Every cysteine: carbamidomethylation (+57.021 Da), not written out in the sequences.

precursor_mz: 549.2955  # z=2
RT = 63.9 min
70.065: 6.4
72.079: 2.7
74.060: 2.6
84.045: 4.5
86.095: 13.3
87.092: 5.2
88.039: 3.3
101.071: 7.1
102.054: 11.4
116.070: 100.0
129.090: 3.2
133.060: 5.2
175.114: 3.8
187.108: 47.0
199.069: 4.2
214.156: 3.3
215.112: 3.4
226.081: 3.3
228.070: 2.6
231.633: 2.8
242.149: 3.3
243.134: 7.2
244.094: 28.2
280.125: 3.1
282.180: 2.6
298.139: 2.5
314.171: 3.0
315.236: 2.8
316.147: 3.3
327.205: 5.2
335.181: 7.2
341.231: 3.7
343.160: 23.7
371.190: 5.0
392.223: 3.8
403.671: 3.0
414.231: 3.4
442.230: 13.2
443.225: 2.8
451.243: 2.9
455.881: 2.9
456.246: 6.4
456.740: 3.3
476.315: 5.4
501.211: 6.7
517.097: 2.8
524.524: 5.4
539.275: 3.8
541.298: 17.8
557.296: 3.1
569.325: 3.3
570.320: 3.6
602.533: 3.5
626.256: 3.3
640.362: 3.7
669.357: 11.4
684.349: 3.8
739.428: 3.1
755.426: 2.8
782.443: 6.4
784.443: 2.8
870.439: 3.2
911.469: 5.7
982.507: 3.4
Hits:
1) DQVVVQIEAP - 99%
Modifications: none
Calculated mass: 1096.5764 Da
Precursor error: +0.0 ppm
Intensity explained: 73%
Backbone bonds with an ion: 8 of 9
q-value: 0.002
Termini: one end was not made by the enzyme
Residues whose order the peaks leave open: D1-Q2
Fragment assignments: 116.070 [y1], 187.108 [y2], 244.094 [b2], 343.160 [b3], 541.298 [b5], 86.095 [L/I immonium], 442.230 [b4], 102.054 [E immonium], 669.357 [b6], 243.134 [IE internal], 101.071 [Q immonium], 782.443 [b7], 70.065 [P immonium], 911.469 [b8], 327.205 [QVV internal], 371.190 [QIE internal], 84.045 [E-H2O immonium], 539.275 [y5-H2O], 982.507 [b9], 214.156 [QI-CO internal], 88.039 [a1], 242.149 [QI internal], 226.081 [b2-H2O], 316.147 [y3], 557.296 [y5], 314.171 [IEA internal], 755.426 [y7], 72.079 [V immonium], 298.139 [y3-H2O]

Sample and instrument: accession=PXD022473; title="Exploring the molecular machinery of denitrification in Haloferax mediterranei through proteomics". The analysed material came from Haloferax mediterranei ATCC 33500. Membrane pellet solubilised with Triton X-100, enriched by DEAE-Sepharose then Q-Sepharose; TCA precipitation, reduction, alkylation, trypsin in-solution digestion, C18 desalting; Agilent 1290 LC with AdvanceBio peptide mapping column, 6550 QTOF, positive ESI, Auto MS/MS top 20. Enzyme used for proteolysis: trypsin. The data were collected using CID fragmentation.